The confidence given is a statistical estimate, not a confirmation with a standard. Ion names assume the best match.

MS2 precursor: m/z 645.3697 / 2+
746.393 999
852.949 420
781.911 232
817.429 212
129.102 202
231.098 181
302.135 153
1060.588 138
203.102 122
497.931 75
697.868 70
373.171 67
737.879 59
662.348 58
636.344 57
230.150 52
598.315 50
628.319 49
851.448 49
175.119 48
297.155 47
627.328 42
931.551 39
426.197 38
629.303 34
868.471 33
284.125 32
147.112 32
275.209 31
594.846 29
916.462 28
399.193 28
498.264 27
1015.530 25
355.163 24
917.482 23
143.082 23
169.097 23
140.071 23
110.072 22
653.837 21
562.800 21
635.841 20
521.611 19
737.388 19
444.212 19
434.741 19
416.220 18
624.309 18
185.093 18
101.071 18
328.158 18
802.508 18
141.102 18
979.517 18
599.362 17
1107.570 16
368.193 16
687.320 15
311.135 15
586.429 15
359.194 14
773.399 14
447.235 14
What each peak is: y1 = 147.112, y2 = 275.209, y5 = 586.429, y7 = 802.508, y8 = 931.551, y9 = 1060.588, y10(2+) = 594.846, b2 = 230.150, b3 = 359.194, b8 = 916.462, b9 = 1015.530, y1-H2O = 129.102
Possible peptides:
1. TKEETDLVVKK, probability 0.90
Elemental formula: C56H100N14O20 | Precursor error: +0.8 ppm | Bond coverage: 8 of 10 | Protein: DUF4381 domain-containing protein (Amuc_1779, B2UMP1)

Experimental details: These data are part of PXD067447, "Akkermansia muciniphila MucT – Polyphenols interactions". Taxon: Akkermansia muciniphila ATCC BAA-835. Recorded for this sample: strain: MucT (ATCC BAA-835); material: cells; medium: basal medium; treatment: vehicle control; time: 12 h. Proteins were cut into peptides with trypsin. Instrument: Orbitrap Exploris 480, HCD.